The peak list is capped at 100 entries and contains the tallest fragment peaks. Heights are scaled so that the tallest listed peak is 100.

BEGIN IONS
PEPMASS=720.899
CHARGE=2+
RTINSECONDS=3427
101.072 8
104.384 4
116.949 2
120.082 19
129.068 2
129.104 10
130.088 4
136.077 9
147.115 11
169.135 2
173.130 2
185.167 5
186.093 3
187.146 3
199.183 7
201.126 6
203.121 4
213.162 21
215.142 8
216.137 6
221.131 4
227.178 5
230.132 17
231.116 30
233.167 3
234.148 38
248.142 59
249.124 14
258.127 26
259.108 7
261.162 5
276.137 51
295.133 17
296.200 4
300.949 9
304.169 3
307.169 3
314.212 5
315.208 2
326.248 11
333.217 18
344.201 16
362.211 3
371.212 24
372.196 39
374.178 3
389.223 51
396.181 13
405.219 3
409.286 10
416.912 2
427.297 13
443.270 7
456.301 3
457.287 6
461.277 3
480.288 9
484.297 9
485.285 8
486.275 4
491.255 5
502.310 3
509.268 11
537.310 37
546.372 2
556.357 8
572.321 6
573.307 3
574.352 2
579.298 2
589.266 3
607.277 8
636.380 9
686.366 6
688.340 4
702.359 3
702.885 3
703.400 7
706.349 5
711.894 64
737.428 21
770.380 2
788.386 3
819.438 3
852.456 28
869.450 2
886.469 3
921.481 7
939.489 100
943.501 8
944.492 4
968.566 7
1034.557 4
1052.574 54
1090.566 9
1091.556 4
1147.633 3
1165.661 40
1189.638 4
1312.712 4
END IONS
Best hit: QFLLSDTVGFVSK 99%
Calculated mass: 1439.7660 Da
Explained intensity: 71%
Measured neutral mass: 1439.783 Da
Identified fragments: 101.072 a(1), 120.082 Imm-F, 129.104 y(1)-H2O, 130.088 y(1)-NH3, 147.115 y(1), 173.130 internal LS-CO, 199.183 internal LL-CO, 201.126 internal LS, 216.137 y(2)-H2O, 227.178 internal LL, 233.167 internal FL-CO, 234.148 y(2), 248.142 a(2), 258.127 b(2)-H2O, 259.108 b(2)-NH3, 261.162 internal FL, 276.137 b(2), 296.200 internal LLS-H2O, 304.169 internal VGF, 314.212 internal LLS, 315.208 y(3)-H2O, 333.217 y(3), 371.212 b(3)-H2O, 372.196 b(3)-NH3, 389.223 b(3), 405.219 internal TVGF, 480.288 y(4), 484.297 b(4)-H2O, 485.285 b(4)-NH3, 502.310 b(4), 537.310 y(5), 636.380 y(6), 711.894 precursor-H2O++, 737.428 y(7), 788.386 b(7)-NH3, 852.456 y(8), 921.481 y(9)-H2O, 939.489 y(9), 943.501 b(9)-H2O, 944.492 b(9)-NH3, 1034.557 y(10)-H2O, 1052.574 y(10), 1090.566 b(10)-H2O, 1091.556 b(10)-NH3, 1165.661 y(11), 1189.638 b(11)-H2O

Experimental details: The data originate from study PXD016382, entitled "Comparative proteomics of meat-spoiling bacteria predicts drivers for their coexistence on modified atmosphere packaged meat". Proteins were cut into peptides with trypsin. Instrument: Q Exactive HF-X, HCD.